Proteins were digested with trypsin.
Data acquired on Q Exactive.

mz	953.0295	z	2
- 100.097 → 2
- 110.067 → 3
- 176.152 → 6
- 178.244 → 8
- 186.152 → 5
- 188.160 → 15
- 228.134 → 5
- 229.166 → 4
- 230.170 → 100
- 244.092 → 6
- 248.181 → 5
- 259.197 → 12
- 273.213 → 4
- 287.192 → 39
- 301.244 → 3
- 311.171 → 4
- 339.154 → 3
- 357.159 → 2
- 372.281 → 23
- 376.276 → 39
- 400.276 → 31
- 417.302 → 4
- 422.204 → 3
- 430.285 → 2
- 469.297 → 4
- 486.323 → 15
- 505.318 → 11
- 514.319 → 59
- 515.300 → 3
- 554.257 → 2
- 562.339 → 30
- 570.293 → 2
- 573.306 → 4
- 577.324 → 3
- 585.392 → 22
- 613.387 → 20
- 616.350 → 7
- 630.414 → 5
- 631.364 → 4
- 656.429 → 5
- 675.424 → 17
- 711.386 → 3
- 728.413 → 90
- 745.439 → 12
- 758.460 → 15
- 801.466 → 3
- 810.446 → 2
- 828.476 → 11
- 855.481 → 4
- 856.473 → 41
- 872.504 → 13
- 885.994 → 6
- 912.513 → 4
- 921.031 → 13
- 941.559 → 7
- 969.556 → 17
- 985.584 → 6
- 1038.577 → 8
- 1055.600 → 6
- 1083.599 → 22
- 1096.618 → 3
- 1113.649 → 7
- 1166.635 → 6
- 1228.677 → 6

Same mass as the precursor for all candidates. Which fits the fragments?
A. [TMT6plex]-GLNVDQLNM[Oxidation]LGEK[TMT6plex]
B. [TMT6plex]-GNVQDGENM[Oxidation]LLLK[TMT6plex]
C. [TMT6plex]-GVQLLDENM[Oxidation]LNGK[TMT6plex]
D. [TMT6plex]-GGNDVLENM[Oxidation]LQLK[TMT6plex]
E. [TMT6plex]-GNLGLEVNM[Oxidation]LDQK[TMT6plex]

It's A: [TMT6plex]-GLNVDQLNM[Oxidation]LGEK[TMT6plex]. Matched b and y ions: 12 for A, 2 for B, 3 for C, 2 for D and 3 for E.

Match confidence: 99%
Ion assignments:
228.134,internal-LN
230.170,cleaved tag
244.092,internal-DQ
259.197,a1
287.192,b1
372.281,a2
376.276,y1
400.276,b2
486.323,a3
505.318,y2
514.319,b3
562.339,y3
585.392,a4
613.387,b4
675.424,y4
711.386,b5-NH3
728.413,b5
758.460,y5-CH4SO
828.476,a6
856.473,b6
872.504,y6-CH4SO
921.031,prec-CH4SO²⁺
941.559,a7
969.556,b7
985.584,y7-CH4SO
1055.600,a8
1083.599,b8
1113.649,y8-CH4SO
1166.635,b9-CH4SO
1228.677,y9-CH4SO